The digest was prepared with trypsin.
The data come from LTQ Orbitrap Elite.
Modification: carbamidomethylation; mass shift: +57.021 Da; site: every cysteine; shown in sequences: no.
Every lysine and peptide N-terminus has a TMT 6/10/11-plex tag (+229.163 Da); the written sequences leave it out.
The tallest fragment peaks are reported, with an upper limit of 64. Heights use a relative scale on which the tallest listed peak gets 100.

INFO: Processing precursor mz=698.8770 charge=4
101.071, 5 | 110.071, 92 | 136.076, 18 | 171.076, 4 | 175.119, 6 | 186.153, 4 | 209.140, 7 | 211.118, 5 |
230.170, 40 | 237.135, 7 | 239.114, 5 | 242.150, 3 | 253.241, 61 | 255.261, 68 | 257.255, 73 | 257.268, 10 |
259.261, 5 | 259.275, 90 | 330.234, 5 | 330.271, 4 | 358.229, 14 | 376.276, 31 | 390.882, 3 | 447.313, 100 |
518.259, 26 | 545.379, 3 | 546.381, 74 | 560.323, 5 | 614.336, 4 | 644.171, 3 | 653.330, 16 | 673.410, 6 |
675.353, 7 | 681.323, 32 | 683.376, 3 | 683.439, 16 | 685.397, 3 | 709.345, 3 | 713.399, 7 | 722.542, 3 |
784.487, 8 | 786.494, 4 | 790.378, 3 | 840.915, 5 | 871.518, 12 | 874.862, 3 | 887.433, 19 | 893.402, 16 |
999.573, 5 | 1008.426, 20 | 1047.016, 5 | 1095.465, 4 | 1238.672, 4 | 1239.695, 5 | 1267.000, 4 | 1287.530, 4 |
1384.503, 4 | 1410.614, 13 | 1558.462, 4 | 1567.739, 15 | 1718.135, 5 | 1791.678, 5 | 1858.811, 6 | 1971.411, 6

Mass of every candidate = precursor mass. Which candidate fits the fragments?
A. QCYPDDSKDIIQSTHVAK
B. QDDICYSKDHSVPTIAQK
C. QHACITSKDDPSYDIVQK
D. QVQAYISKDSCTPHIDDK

Option A.

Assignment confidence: confident
Ion assignments:
m/z 101.071: immonium Q
m/z 110.071: immonium H
m/z 136.076: immonium Y
m/z 209.140: internal HV-CO
m/z 211.118: internal TH-CO
m/z 230.170: tag ion
m/z 237.135: internal HV
m/z 239.114: internal TH
m/z 242.150: internal IQ
m/z 330.234: a1+
m/z 358.229: b1+
m/z 376.276: y1+
m/z 447.313: y2+
m/z 518.259: b2+
m/z 546.381: y3+
m/z 560.323: internal DSK
m/z 653.330: a3+
m/z 673.410: internal SKDI
m/z 675.353: internal DDSK
m/z 681.323: b3+
m/z 683.439: y4+
m/z 784.487: y5+
m/z 840.915: b10++
m/z 871.518: y6+
m/z 887.433: internal PDDSKD
m/z 893.402: b5+
m/z 999.573: y7+
m/z 1008.426: b6+
m/z 1047.016: b14-NH3++
m/z 1095.465: b7+
m/z 1567.739: b9+